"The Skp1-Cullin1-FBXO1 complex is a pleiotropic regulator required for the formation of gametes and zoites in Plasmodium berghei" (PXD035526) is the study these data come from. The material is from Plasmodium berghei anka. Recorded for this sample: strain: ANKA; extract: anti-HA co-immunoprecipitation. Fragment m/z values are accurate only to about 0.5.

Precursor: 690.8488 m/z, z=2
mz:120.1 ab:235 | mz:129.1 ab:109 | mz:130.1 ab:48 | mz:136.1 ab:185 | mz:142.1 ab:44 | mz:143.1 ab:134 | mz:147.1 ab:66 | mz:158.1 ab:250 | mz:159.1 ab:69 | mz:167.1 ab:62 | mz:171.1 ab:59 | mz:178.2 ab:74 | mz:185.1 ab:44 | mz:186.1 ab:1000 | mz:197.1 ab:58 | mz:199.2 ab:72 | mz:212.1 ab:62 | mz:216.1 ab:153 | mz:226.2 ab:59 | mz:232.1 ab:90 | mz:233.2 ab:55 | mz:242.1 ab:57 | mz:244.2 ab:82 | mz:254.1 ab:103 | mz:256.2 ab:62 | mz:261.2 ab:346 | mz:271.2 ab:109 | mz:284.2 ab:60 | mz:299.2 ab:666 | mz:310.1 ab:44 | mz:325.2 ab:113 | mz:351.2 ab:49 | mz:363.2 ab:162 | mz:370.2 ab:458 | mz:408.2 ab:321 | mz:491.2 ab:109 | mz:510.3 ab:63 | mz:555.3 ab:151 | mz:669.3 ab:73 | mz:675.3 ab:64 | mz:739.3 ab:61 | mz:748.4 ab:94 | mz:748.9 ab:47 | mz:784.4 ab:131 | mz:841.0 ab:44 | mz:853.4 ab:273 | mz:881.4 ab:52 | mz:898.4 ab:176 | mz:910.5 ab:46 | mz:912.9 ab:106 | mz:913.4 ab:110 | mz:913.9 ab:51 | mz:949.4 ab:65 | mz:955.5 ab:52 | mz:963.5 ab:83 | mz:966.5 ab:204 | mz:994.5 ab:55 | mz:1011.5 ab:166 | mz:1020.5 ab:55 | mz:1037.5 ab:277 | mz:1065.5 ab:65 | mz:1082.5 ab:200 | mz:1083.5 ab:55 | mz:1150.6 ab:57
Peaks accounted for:
* 129.1 = y1-H2O
* 147.1 = y1
* 158.1 = a2
* 186.1 = b2
* 271.2 = a3
* 299.2 = b3
* 310.1 = y2-H2O
* 370.2 = b4
* 669.3 = y5
* 784.4 = y6
* 881.4 = y7-NH3
* 898.4 = y7
* 913.4 = y8-H3PO4
* 994.5 = y8-NH3
* 1011.5 = y8
* 1065.5 = y9-NH3
* 1082.5 = y9
* 1083.5 = y9 M+1
Possible peptides:
1. QGIAINN[Deamidated]EVLT[Phospho]K (strong)
2. QGIAIN[Deamidated]NEVLT[Phospho]K (very weak)
The site of the modification is ambiguous.
Chemical formula: C56H98N15O23P
Intensity explained: 44%
Measured neutral mass: 1379.683 Da
Residues the ladder does not order: Q1-G2, E8-T11